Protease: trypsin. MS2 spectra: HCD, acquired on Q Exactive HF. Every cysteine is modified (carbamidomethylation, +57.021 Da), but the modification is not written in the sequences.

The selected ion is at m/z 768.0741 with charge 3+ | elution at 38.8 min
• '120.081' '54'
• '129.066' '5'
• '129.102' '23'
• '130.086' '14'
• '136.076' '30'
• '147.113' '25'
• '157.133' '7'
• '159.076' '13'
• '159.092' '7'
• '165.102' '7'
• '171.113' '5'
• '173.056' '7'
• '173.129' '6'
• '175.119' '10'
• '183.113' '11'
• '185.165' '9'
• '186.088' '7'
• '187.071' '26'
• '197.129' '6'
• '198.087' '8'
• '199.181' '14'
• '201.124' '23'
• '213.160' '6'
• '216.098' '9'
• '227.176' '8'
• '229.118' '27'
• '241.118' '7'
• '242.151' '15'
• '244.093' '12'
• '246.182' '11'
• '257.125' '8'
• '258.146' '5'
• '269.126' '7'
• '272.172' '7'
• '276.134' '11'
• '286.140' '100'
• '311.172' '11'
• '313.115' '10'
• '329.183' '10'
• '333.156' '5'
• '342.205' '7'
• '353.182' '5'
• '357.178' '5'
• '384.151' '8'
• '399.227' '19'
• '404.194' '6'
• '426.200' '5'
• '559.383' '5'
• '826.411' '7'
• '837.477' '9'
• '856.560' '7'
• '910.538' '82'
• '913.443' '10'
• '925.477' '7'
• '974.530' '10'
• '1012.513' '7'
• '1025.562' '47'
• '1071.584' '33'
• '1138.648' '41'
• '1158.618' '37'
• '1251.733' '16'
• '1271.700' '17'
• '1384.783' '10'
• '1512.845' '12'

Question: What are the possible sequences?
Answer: LDGASAFQGALISPHYDSLLVK
Chance of being right: 99%
Could also be: nothing close

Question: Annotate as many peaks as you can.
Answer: 120.081 imm(F) | 129.066 int. GA | 129.102 y1-H2O+ | 130.086 y1-NH3+ | 136.076 imm(Y) | 147.113 y1+ | 159.076 int. AS | 173.056 int. DG | 185.165 int. LV-CO | 186.088 int. QG | 198.087 int. GAS-H2O | 199.181 int. LI-CO | 201.124 a2+ | 213.160 int. LV | 216.098 int. GAS | 227.176 int. LI | 229.118 b2+ | 242.151 int. GAL | 244.093 int. DGA | 246.182 y2+ | 257.125 int. QGA | 258.146 a3+ | 276.134 int. FQ | 286.140 b3+ | 329.183 a4+ | 333.156 int. FQG | 357.178 b4+ | 404.194 int. AFQG | 426.200 b5-H2O+ | 559.383 y5+ | 837.477 y7+ | 974.530 y8+ | 1071.584 y9+ | 1158.618 y10+ | 1271.700 y11+ | 1384.783 y12+ | 1512.845 y14+

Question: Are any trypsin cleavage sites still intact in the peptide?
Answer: None.